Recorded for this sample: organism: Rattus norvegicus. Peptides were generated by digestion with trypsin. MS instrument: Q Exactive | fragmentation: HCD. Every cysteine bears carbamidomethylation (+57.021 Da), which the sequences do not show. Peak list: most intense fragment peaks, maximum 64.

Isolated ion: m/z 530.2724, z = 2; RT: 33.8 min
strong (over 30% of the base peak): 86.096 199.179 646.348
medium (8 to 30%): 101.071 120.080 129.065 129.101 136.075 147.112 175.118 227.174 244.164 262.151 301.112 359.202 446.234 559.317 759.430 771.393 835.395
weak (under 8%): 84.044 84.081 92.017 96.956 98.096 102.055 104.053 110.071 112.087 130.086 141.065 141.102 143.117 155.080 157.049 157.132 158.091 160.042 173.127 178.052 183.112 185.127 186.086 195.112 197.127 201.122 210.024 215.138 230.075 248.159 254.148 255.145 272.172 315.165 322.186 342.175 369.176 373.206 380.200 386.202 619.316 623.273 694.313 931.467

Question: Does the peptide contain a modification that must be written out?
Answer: No, none.

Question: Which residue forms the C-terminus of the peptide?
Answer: Residue: arginine (R).

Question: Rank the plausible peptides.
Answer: {"AGGDLSLSPSR": "99%"}

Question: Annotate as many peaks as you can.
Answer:
175.118 y1
262.151 y2
359.202 y3
446.234 y4
559.317 y5
646.348 y6
759.430 y7
129.065 b2
186.086 b3
301.112 b4
342.175 y3-NH3
315.165 y6-NH3++
101.071 a2
158.091 a3
173.127 internal LS-CO
183.112 internal LS-H2O
201.122 internal LS
230.075 internal GGD
86.096 immonium L/I
112.087 immonium R-NH3